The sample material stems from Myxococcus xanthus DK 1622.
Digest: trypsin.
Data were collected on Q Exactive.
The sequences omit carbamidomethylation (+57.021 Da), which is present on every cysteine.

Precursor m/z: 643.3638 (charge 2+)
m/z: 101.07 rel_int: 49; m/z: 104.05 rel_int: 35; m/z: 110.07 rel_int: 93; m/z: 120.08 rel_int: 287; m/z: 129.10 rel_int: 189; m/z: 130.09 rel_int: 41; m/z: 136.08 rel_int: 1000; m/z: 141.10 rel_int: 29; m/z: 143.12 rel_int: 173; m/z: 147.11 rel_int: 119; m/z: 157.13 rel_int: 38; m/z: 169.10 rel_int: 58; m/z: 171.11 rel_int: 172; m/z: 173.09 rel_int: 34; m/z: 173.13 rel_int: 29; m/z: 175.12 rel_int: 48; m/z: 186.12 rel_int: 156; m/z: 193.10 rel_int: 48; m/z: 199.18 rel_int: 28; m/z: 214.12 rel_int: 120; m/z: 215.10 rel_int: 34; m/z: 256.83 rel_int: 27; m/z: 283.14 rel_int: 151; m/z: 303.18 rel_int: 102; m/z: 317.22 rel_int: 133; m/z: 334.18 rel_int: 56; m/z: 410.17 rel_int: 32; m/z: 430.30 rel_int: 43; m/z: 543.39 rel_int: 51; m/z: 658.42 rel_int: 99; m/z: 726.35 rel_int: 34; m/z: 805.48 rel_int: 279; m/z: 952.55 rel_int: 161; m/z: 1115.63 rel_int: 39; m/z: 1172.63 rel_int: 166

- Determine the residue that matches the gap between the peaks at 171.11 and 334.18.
  The two peaks differ by 163.07; this matches tyrosine (Y), residue mass 163.06.

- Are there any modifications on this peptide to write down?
  Negative.

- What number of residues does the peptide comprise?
  Length: 11 residues.

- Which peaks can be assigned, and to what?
  120.08	imm F
129.10	y1-H2O
130.09	y1-NH3
136.08	imm Y
143.12	a2
147.11	y1
171.11	b2
317.22	y3
334.18	b3
410.17	internal-FFD
430.30	y4
543.39	y5
658.42	y6
805.48	y7
952.55	y8
1172.63	y10

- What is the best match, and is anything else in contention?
  IGYFFDLLGLK (0.99)

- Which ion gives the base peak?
  m/z 136.08, ion imm Y, the immonium ion of tyrosine.

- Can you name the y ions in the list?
  y1, y3, y4, y5, y6, y7, y8 and y10.

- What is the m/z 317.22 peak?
  m/z 317.22 is assigned as y3, that is, the last 3 residues (GLK), charge 1+.

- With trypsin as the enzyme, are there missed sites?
  The peptide contains none.